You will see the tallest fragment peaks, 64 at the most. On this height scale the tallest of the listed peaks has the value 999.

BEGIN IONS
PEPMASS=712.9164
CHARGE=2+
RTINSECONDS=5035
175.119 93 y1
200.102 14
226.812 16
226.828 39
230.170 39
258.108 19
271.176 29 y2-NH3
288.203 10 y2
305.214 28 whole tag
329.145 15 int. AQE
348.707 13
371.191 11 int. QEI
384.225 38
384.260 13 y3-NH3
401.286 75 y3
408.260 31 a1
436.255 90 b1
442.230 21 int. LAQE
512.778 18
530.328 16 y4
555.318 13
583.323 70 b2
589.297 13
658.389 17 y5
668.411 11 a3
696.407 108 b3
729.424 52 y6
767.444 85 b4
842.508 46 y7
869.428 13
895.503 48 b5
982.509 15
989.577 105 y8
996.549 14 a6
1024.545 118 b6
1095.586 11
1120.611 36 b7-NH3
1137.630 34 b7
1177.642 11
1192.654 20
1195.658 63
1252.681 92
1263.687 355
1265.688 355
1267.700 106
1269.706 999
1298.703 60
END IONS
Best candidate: (+304.21)-MFLAQEIIR [0.99]
Theoretical neutral mass: 1423.8182 Da | Matched intensity: 34% | Order not fixed by the main ion series: none

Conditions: The sample was digested using trypsin. MS instrument: Orbitrap Fusion Lumos.